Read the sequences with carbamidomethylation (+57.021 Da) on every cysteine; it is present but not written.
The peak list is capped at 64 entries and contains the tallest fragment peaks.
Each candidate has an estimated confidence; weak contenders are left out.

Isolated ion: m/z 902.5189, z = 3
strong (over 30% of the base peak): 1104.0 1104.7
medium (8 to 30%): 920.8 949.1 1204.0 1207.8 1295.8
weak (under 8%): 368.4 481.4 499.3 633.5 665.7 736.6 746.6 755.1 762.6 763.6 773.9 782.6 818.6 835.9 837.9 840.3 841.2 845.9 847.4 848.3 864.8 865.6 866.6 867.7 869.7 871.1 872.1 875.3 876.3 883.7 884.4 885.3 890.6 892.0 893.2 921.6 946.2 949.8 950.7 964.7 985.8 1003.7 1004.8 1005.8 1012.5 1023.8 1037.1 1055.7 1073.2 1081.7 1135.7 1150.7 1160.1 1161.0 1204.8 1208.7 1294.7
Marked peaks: 762.6 (y7), 890.6 (y8 +Q), 920.8 (y18^2), 949.1 (y19^2 +G), 1055.7 (y21^2 +VI), 1104.0 (y22^2 +P), 1204.0 (y24^2 +SL), 1295.8 (y26^2 +AI), 499.3 (b5), 865.6 (b9)
Match: NAISLPVIGGPQ(+0.98)ALTLPTAQAPPKPPR 30%
Observed mass: 2704.535 Da

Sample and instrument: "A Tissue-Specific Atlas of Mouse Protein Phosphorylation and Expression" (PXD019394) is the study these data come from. The sample was taken from Mus musculus. The sample: run type: fraction series; material: brain; extract: whole proteome, in-gel tryptic digest; fraction: 10. The peptides result from digestion with trypsin. Fragmentation by CID; spectra measured on LTQ Orbitrap. Fragment m/z values are accurate only to about 0.5.